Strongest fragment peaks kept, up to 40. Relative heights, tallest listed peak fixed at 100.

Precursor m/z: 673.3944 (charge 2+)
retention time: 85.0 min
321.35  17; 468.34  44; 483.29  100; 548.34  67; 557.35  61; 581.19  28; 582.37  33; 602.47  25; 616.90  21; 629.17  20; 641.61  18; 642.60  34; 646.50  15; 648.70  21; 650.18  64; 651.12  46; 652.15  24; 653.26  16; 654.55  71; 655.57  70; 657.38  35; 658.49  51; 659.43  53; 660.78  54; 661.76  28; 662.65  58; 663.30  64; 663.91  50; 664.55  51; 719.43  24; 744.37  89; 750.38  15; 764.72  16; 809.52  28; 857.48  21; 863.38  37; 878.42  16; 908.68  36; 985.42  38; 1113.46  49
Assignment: IPAGVVNIVPGPGR (prob. 0.55); or other (prob. 0.45)
Peaks accounted for:
321.35  17 <b4-18>; 468.34  44 <n/a>; 483.29  100 <y5>; 548.34  67 <n/a>; 557.35  61 <n/a>; 581.19  28 <n/a>; 582.37  33 <y6>; 602.47  25 <n/a>; 616.90  21 <y13^2+>; 629.17  20 <n/a>; 641.61  18 <n/a>; 642.60  34 <n/a>; 646.50  15 <n/a>; 648.70  21 <n/a>; 650.18  64 <n/a>; 651.12  46 <n/a>; 652.15  24 <n/a>; 653.26  16 <n/a>; 654.55  71 <n/a>; 655.57  70 <n/a>; 657.38  35 <n/a>; 658.49  51 <n/a>; 659.43  53 <n/a>; 660.78  54 <n/a>; 661.76  28 <n/a>; 662.65  58 <n/a>; 663.30  64 <n/a>; 663.91  50 <n/a>; 664.55  51 <n/a>; 719.43  24 <n/a>; 744.37  89 <n/a>; 750.38  15 <n/a>; 764.72  16 <b8>; 809.52  28 <y8>; 857.48  21 <n/a>; 863.38  37 <b9>; 878.42  16 <n/a>; 908.68  36 <y9>; 985.42  38 <n/a>; 1113.46  49 <n/a>

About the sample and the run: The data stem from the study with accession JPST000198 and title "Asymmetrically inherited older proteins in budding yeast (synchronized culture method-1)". organism=Saccharomyces cerevisiae. The sample: material: daughter cells; treatment: alpha-factor synchronization; time: one cell cycle after G1 release; fraction: fraction 22. Enzyme used for proteolysis: trypsin. The spectra were recorded on LTQ Orbitrap. Expect fragment mass errors of up to 0.5 m/z.